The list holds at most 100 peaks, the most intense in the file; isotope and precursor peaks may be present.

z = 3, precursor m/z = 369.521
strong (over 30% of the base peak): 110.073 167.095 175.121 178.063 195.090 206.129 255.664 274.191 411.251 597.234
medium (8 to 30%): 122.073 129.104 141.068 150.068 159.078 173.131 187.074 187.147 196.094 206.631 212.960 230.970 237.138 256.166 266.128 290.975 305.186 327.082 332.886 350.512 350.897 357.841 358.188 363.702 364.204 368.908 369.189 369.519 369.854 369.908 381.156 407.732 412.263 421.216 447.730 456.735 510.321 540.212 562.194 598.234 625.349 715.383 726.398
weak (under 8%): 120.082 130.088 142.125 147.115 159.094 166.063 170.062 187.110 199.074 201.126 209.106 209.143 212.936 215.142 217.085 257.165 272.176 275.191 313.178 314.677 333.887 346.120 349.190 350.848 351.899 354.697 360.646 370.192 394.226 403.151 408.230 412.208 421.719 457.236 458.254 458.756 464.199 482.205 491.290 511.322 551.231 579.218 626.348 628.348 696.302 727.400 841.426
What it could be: {"GHADTDVHVR": 0.99}
Chemical formula: C45H71N17O16 | Calculated mass: 1105.5265 Da | Matched intensity: 68% | Cleavages seen: 9 of 9 | From protein: Universal stress protein (KII88_04510, A0AB35FYZ2) | Taxon: Leuconostoc gelidum | Observed mass: 1105.541 Da | Cleavage: one end was not made by the enzyme | Order not fixed by the main ion series: none
Ions assigned:
Imm-H	110.073
int(AD-CO)	159.078
a2	167.095
y1	175.121
int(AD)	187.074
b2	195.090
b2+i	196.094
int(DT-H2O)	199.074
y3^2	206.129
y3^2+i	206.631
int(HA)	209.106
int(VH-CO)	209.143
int(DT)	217.085
int(VH)	237.138
y4^2	255.664
y4^2+i	256.166
y2-NH3	257.165
b3	266.128
y2	274.191
y2+i	275.191
y5^2	313.178
y9^3	350.512
y9^3+i	350.848
y6-H2O^2	354.697
y6^2	363.702
y6^2+i	364.204
p^3	369.519
p^3+i	369.854
b4	381.156
y3-NH3	394.226
int(ADTD)	403.151
y3	411.251
y7-H2O^2	412.208
y7^2	421.216
y7^2+i	421.719
y8-H2O^2	447.730
y8^2	456.735
y8^2+i	457.236
b5-H2O	464.199
b5	482.205
y4	510.321
y4+i	511.322
b6-H2O	579.218
b6	597.234
b6+i	598.234
y5	625.349
y5+i	626.348
b7	696.302
y6	726.398
y6+i	727.400
y7	841.426

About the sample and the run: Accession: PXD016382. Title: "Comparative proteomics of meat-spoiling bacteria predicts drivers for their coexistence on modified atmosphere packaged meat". Experimental condition: material: bacterial cells; medium: meat simulation medium; time: exponential growth phase. The protein sample was treated with trypsin for digestion. Acquisition: HCD on Q Exactive HF-X.